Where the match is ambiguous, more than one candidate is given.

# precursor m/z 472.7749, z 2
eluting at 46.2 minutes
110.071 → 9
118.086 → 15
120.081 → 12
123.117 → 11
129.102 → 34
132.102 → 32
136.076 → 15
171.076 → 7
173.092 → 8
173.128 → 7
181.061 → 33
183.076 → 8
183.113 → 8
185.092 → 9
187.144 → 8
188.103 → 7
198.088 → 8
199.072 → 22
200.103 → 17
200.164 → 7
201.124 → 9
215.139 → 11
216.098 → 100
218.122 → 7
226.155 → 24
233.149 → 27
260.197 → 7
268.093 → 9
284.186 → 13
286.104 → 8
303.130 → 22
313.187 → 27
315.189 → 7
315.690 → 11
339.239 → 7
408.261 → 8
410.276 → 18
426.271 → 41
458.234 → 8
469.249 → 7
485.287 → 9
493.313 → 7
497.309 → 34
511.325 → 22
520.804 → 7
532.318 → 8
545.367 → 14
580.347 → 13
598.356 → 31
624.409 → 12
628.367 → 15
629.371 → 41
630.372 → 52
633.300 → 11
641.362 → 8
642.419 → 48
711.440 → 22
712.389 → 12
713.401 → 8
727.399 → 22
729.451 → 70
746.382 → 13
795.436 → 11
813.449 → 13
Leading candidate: SQSPKIATL
ID confidence: 0.99
Mods: none; Theoretical neutral mass: 943.5338 Da; Error: +1.5 ppm; Intensity explained: 48%; Protein match: Glucokinase regulatory protein (GCKR, Q14397); Residues: 308-316; Species: Homo sapiens; Observed mass: 943.535 Da
Assigned peaks:
132.10 y1+
233.15 y2+
545.37 y5+
642.42 y6+
729.45 y7+
216.10 b2+
303.13 b3+
641.36 b6+
813.45 b8+
215.14 y2-H2O+
624.41 y6-H2O+
711.44 y7-H2O+
198.09 b2-H2O+
199.07 b2-NH3+
286.10 b3-NH3+
795.44 b8-H2O+
188.10 a2+
313.19 internal SPK
339.24 internal PKI
410.28 internal PKIA
426.27 internal SPKI
511.33 internal PKIAT

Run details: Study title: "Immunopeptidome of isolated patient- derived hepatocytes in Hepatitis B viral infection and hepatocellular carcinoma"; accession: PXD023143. The sample comes from Homo sapiens. The samples were not digested with a protease. Fragmentation was carried out by HCD, with Orbitrap Fusion Lumos as the instrument.